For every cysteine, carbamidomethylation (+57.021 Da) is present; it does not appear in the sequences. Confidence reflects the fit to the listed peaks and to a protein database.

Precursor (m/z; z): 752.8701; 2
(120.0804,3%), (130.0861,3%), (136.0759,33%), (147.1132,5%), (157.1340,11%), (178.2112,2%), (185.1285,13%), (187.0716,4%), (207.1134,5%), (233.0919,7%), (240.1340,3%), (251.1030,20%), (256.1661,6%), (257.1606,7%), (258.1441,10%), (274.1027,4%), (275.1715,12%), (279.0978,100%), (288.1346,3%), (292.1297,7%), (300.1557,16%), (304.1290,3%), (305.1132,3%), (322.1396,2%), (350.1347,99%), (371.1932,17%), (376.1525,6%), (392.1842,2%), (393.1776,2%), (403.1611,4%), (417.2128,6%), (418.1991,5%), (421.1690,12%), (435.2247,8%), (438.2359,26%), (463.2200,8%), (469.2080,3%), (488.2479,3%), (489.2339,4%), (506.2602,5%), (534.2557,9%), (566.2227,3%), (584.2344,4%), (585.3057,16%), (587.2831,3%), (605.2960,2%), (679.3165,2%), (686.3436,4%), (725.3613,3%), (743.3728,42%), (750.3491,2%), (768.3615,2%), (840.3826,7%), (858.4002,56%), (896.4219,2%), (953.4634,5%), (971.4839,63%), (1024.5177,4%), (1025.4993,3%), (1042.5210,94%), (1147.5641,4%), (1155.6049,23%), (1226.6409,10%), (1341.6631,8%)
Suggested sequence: YDALALDGTFYQK (99%)
Mods: none; Error: +0.7 ppm; Explained intensity: 89%; Cleavages seen: 11 of 12; Neutral mass: 1503.726 Da; Order not shown by the fragments: G8-T9
Fragment ions: 279.0978 b(2), 350.1347 b(3), 1042.5210 y(9), 971.4839 y(8), 858.4002 y(7), 743.3728 y(6), 136.0759 imm Y, 438.2359 y(3), 1155.6049 y(10), 251.1030 a(2), 371.1932 int(DALA), 300.1557 int(DAL), 585.3057 y(4), 185.1285 int(AL), 275.1715 y(2), 421.1690 int(DGTF), 157.1340 int(AL-CO), 1226.6409 y(11), 258.1441 y(2)-NH3, 534.2557 b(5), 435.2247 a(4), 1341.6631 y(12), 463.2200 b(4), 292.1297 int(YQ), 257.1606 y(2)-H2O, 840.3826 y(7)-H2O, 256.1661 int(ALA), 147.1132 y(1), 506.2602 a(5), 1024.5177 y(9)-H2O, 274.1027 int(DGT), 187.0716 int(DA), 1025.4993 y(9)-NH3, 130.0861 y(1)-NH3, 120.0804 imm F, 469.2080 int(GTFY), 725.3613 y(6)-H2O, 322.1396 a(3)

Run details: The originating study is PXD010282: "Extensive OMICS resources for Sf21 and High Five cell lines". The study covers Spodoptera frugiperda and Trichoplusia ni. The sample: strain: High Five; material: cells; extract: tryptic peptides, high pH reversed-phase prefractionated; method: MaxQuant Andromeda peak list, HCD FTMS. Digestion of the proteins employed trypsin. Charge deconvolution was applied to those fragments whose charge was readable.